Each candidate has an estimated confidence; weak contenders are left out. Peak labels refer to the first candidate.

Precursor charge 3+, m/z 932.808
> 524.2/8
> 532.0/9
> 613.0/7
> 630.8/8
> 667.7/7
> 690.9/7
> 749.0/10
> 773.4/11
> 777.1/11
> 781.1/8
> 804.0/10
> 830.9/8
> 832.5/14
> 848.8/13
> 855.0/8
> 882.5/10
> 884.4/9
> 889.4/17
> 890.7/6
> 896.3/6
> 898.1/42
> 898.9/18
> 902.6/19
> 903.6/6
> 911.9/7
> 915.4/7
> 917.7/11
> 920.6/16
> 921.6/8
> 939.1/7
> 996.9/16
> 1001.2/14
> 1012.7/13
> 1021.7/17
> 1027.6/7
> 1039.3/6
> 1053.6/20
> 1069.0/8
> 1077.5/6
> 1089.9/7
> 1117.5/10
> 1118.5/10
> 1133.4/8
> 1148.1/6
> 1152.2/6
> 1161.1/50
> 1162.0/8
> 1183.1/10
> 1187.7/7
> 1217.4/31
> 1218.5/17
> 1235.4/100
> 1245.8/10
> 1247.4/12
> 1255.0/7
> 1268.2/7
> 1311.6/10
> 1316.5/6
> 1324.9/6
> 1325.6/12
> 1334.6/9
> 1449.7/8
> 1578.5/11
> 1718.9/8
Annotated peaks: 773.4 = y7, 1001.2 = y9, 1187.7 = y10, 749.0 = y13++, 882.5 = y16++, 996.9 = y18++, 1053.6 = y19++, 1117.5 = y20++, 1161.1 = y21++, 1217.4 = y22++, 855.0 = y23+++, 898.1 = b16++, 1012.7 = b18++, 1069.0 = b19++, 1133.4 = b20++, 1183.1 = b21++, 1247.4 = b22++, 1325.6 = b24++, 884.4 = y8-H2O, 889.4 = b16-H2O++, 1316.5 = b24-H2O++, 777.1 = b14++ or y14++
Candidate: AYQISQLDNPIGHDGWVEIEVEGVK (almost certain)
Calculated mass: 2795.3766 Da; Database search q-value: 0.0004; Source protein: Aspartyl/glutamyl-tRNA(Asn/Gln) amidotransferase subunit B (gatB, A0A2T5IMB8); Protein positions: 89-113; Protein's organism: Trichococcus patagoniensis

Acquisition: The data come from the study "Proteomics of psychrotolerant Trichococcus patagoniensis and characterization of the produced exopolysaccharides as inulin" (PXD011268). The biological material was derived from Trichococcus patagoniensis. Conditions of this sample: strain: DSM 18806T; material: cells; treatment: growth at 0 °C; extract: French press lysate, in-gel tryptic digest; fraction: gel slice b. Proteins were subjected to digestion with trypsin. Spectra were acquired by CID fragmentation; the instrument was LTQ Orbitrap. Fragment masses are of low resolution, good to about 0.5 m/z.